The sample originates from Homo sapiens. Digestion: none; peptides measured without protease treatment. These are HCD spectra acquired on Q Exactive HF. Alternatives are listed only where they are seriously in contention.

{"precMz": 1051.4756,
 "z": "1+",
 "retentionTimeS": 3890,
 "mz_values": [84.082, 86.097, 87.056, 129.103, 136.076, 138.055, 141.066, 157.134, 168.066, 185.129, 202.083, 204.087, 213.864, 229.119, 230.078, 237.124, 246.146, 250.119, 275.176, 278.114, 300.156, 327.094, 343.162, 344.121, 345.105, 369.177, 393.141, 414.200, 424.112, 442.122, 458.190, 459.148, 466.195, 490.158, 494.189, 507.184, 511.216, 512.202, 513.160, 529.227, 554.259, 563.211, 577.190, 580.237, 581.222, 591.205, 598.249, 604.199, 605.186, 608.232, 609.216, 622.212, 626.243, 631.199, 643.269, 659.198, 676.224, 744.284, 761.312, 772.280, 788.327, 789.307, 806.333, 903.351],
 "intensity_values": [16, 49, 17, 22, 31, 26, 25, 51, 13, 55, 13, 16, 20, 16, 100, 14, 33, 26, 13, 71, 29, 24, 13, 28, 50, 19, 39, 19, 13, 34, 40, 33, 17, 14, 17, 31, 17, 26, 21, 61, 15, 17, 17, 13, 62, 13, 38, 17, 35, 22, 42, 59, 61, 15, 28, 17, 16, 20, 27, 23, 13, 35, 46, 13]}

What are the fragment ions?
529.227 (b5), 626.243 (b6-17), 185.129 (b2), 157.134 (a2), 345.105 (internal DND), 86.097 (immonium L/I), 806.333 (b7), 458.190 (internal LDND), 393.141 (internal DNY), 789.307 (b7-17), 246.146 (y2), 459.148 (internal DNDN), 136.076 (immonium Y), 507.184 (internal NDNY), 300.156 (b3), 643.269 (b6), 344.121 (internal NDN), 512.202 (b5-17), 414.200 (b4), 511.216 (b5-18), 87.056 (immonium N), 788.327 (b7-18), 903.351 (b8-17), 343.162 (internal LDN)

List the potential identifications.
1) ALDNDNYNL (confidence 0.99)

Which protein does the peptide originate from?
Glycogen debranching enzyme (AGL, P35573), residues 1431 to 1439.

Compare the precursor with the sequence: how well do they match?
The calculated m/z equals 1051.4691; accordingly, the error equals +6.2 ppm.